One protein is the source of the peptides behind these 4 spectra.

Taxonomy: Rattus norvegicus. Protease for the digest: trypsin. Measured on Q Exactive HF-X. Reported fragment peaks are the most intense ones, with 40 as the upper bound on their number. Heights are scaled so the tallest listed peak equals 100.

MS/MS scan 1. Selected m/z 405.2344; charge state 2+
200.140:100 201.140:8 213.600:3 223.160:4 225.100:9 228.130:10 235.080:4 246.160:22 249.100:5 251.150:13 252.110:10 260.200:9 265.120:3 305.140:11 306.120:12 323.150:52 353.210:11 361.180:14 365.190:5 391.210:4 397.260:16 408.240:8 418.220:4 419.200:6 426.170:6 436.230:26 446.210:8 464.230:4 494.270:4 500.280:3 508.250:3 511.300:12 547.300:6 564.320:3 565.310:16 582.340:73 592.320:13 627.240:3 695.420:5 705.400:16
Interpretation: NIANHLK [99%]
Peaks accounted for: 200.140 a2, 228.130 b2, 251.150 int(HL), 252.110 int(NH), 260.200 y2, 323.150 int(ANH), 397.260 y3, 436.230 int(IANH), 494.270 y4-NH3, 511.300 y4, 565.310 y5-NH3, 582.340 y5, 695.420 y6

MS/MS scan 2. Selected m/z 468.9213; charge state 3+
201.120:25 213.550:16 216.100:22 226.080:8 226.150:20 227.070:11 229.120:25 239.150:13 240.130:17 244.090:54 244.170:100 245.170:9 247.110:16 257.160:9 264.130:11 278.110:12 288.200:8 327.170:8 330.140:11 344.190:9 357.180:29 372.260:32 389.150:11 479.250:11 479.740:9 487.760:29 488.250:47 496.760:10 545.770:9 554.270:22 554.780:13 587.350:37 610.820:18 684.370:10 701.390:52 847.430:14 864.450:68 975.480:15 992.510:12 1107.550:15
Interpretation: ALLDQYNSQKPK [99%]
Peaks accounted for: 229.120 int(LD), 244.090 int(DQ), 244.170 y2, 257.160 int(QK), 330.140 int(NSQ), 344.190 int(SQK), 372.260 y3, 487.760 y8-H2O^2+, 488.250 y8-NH3^2+, 496.760 y8^2+, 545.770 y9-NH3^2+, 554.270 y9^2+, 587.350 y5, 610.820 y10^2+, 684.370 y6-NH3, 701.390 y6, 847.430 y7-NH3, 864.450 y7, 975.480 y8-NH3, 992.510 y8, 1107.550 y9

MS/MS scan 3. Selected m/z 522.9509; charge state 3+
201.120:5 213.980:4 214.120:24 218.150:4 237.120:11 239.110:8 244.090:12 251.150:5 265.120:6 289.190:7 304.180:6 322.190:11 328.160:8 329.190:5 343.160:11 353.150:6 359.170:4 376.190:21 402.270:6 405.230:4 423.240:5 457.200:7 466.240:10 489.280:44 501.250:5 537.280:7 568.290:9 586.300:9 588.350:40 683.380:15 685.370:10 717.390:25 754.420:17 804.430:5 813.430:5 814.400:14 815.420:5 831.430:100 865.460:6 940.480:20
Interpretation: AIHTYVQAGSHIAAK [99%]
Peaks accounted for: 201.120 y2-NH3, 218.150 y2, 289.190 y3, 304.180 b3-H2O, 322.190 b3, 402.270 y4, 405.230 b4-H2O, 423.240 b4, 501.250 int(HTYV), 568.290 b5-H2O, 586.300 b5, 683.380 y7, 685.370 b6, 754.420 y8, 813.430 b7, 865.460 y9-NH3

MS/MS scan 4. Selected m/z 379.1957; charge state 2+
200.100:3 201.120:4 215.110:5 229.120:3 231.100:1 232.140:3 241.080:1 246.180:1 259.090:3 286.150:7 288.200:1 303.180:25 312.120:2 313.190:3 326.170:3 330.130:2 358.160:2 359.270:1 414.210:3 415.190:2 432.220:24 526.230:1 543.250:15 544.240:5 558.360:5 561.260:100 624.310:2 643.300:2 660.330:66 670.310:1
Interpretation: PVEEAGR [99%]
Peaks accounted for: 229.120 int(VE), 232.140 y2, 241.080 int(EE-H2O), 259.090 int(EE), 286.150 y3-NH3, 303.180 y3, 312.120 int(EEA-H2O), 326.170 b3, 330.130 int(EEA), 358.160 int(VEE), 414.210 y4-H2O, 415.190 y4-NH3, 432.220 y4, 543.250 y5-H2O, 544.240 y5-NH3, 561.260 y5, 643.300 y6-NH3, 660.330 y6

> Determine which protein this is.
Catalase (Cat, P04762).

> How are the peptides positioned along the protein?
PVEEAGR (246-252), NIANHLK (462-468), ALLDQYNSQKPK (495-506), AIHTYVQAGSHIAAK (508-522).

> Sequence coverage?
Of 527 residues, they cover 41 (8%).